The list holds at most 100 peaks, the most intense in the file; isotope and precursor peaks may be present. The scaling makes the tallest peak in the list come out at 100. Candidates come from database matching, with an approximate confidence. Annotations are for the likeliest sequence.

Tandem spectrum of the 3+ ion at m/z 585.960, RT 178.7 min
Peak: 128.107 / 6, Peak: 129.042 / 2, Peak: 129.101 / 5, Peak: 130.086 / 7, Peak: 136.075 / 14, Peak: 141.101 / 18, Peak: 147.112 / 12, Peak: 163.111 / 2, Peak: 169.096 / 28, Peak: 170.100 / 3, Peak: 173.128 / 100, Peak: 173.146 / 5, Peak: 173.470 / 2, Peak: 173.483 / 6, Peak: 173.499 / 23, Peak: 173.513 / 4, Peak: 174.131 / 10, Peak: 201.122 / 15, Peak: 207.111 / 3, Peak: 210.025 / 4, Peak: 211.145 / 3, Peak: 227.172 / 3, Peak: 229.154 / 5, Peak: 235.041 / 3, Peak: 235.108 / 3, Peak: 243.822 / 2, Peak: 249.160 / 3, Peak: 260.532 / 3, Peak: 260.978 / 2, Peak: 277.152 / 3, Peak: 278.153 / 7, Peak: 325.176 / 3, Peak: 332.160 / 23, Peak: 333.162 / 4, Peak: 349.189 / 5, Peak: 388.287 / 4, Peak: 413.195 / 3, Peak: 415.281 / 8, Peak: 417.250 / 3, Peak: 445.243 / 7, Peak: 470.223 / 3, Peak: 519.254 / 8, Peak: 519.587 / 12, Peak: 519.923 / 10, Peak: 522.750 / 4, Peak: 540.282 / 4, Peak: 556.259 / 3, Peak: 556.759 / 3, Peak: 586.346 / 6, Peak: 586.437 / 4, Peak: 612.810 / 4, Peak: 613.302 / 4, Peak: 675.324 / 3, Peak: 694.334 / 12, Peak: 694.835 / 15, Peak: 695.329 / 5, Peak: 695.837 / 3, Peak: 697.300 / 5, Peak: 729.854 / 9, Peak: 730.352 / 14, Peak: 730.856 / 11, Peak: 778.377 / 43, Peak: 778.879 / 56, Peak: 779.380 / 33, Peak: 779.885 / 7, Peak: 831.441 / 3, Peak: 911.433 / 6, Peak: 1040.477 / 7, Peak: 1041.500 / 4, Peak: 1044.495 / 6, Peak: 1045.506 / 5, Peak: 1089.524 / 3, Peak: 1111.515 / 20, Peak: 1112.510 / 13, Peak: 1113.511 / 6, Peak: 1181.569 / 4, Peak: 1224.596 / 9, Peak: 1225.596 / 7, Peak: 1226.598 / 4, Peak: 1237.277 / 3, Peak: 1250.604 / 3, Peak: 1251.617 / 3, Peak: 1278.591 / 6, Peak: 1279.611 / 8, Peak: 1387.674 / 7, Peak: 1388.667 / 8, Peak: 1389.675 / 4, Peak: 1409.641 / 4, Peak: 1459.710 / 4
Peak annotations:
- y1, 147.112
- y2, 278.153
- y3, 349.189
- y5, 675.324
- y8, 1040.477
- y9, 1111.515
- y9++, 556.259
- y10, 1224.596
- y10++, 612.810
- y11, 1387.674
- y11++, 694.334
- y12++, 729.854
- y13++, 778.377
- y13+++, 519.254
- b2, 201.122
- y1-H2O, 129.101
- y1-NH3, 130.086
- y3-NH3, 332.160
- a2, 173.128
- int. PA-CO, 141.101
- int. PA, 169.096
- int. IP, 211.145
- int. AY, 235.108
- int. IPAY, 445.243
- Imm-Y, 136.075
- int. PA isotope, 170.100
- y3-NH3 isotope, 333.162
- y13+++ isotope, 519.587
- y13+++ 2nd isotope, 519.923
- y9++ isotope, 556.759
- y11++ isotope, 694.835
- y12++ isotope, 730.352
- y12++ 2nd isotope, 730.856
- y13++ isotope, 778.879
- y13++ 2nd isotope, 779.380
- y13++ 3rd isotope, 779.885
- y9 isotope, 1112.510
- y9 2nd isotope, 1113.511
- y10 isotope, 1225.596
- y10 2nd isotope, 1226.598
- y11 isotope, 1388.667
- y11 2nd isotope, 1389.675
Putative peptide: SIPAYLAETLYYAMK + a sodium ion in place of a proton (+21.982 Da) (site open)
Confidence: 0.90
From protein: Annexin A5 (Anxa5, P48036)

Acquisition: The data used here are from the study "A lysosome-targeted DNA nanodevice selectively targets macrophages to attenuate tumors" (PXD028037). The sample under study is from Mus musculus. Enzyme: trypsin. Fragmentation by HCD; spectra measured on Orbitrap Fusion Lumos.